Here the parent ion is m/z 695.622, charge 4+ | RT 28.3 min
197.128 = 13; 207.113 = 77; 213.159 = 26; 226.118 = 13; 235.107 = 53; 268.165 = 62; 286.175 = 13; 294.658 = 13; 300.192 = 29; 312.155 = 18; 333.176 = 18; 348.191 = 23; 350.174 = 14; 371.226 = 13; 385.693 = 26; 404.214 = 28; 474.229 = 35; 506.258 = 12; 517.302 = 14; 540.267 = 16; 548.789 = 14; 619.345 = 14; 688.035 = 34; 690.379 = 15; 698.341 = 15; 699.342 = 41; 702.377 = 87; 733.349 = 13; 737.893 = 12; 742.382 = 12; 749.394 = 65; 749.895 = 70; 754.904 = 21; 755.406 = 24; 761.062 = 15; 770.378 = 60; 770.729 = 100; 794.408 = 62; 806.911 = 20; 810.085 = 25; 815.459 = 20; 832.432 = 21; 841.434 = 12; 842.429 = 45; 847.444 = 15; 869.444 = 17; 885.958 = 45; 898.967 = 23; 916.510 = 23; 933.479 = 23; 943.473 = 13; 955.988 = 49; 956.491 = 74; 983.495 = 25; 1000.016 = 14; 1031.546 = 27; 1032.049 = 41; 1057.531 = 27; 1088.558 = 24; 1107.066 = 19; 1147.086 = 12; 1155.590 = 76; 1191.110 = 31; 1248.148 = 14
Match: VSVIAPVDLDHREFLGDTIGQIAGEK
Confidence in the match: secure
PTMs: none; Calculated monoisotopic mass: 2778.4552 Da; Taxon: Caulobacter vibrioides; Measured neutral mass: 2778.459 Da; Residues the ladder does not order: V1-V3, H11-L15, G20-Q21, G24-K26
Annotated peaks:
197.128 = 13 ?; 207.113 = 77 ?; 213.159 = 26 ?; 226.118 = 13 ?; 235.107 = 53 ?; 268.165 = 62 b_3-H2O; 286.175 = 13 b_3; 294.658 = 13 ?; 300.192 = 29 internal SVI; 312.155 = 18 internal PVD; 333.176 = 18 y_3; 348.191 = 23 ?; 350.174 = 14 ?; 371.226 = 13 internal SVIA; 385.693 = 26 ?; 404.214 = 28 y_4; 474.229 = 35 ?; 506.258 = 12 ?; 517.302 = 14 y_5; 540.267 = 16 internal PVDLD; 548.789 = 14 ?; 619.345 = 14 ?; 688.035 = 34 ?; 690.379 = 15 ?; 698.341 = 15 ?; 699.342 = 41 ?; 702.377 = 87 y_7; 733.349 = 13 ?; 737.893 = 12 ?; 742.382 = 12 ?; 749.394 = 65 ?; 749.895 = 70 ?; 754.904 = 21 ?; 755.406 = 24 ?; 761.062 = 15 ?; 770.378 = 60 ?; 770.729 = 100 y_21³⁺; 794.408 = 62 y_22³⁺; 806.911 = 20 ?; 810.085 = 25 ?; 815.459 = 20 y_8; 832.432 = 21 ?; 841.434 = 12 ?; 842.429 = 45 ?; 847.444 = 15 ?; 869.444 = 17 ?; 885.958 = 45 y_16²⁺; 898.967 = 23 ?; 916.510 = 23 y_9; 933.479 = 23 ?; 943.473 = 13 y_17²⁺; 955.988 = 49 ?; 956.491 = 74 ?; 983.495 = 25 ?; 1000.016 = 14 y_18²⁺; 1031.546 = 27 y_10; 1032.049 = 41 ?; 1057.531 = 27 y_19²⁺; 1088.558 = 24 y_11; 1107.066 = 19 y_20²⁺; 1147.086 = 12 y_21-NH3²⁺; 1155.590 = 76 y_21²⁺; 1191.110 = 31 y_22²⁺; 1248.148 = 14 ?

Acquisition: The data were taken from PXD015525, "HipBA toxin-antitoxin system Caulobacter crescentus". This sample is of Caulobacter vibrioides NA1000 origin. Digested with trypsin. Spectra were acquired by HCD fragmentation; the instrument was Q Exactive.